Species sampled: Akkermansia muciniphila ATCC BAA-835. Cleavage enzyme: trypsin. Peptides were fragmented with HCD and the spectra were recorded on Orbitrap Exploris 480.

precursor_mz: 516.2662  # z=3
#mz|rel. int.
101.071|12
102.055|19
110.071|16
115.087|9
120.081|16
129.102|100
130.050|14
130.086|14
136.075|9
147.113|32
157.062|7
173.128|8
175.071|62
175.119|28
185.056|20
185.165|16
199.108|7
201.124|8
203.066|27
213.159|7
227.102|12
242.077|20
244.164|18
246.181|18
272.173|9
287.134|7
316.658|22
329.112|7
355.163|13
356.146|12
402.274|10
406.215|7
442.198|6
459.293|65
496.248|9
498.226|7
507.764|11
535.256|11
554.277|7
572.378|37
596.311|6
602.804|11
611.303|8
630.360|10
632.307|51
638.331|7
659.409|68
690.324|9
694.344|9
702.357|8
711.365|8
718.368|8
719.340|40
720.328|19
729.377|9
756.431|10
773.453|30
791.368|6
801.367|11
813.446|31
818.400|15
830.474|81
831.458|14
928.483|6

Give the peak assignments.
147.11 = y1 +K, 406.22 = y3 +QM, 535.26 = y4 +E, 632.31 = y5 +P, 316.66 = y5 2+, 719.34 = y6 +S, 818.40 = y7 +V, 729.38 = b6, 129.10 = y1-H2O, 130.09 = y1-NH3, 507.76 = y9-H2O 2+, 611.30 = b5-NH3, 711.37 = b6-H2O, 101.07 = a1, 355.16 = internal PEQ, 102.06 = immonium E

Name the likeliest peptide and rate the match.
QEKEITVSPEQMK
Assignment confidence: near certain, 99%
Another precursor seems to contribute: DSGNSLGGVVK (2+, m/z 516.77): 203.07 = b2, 246.18 = y2, 402.27 = y4, 459.29 = y5, 572.38 = y6, 659.41 = y7, 773.45 = y8, 830.47 = y9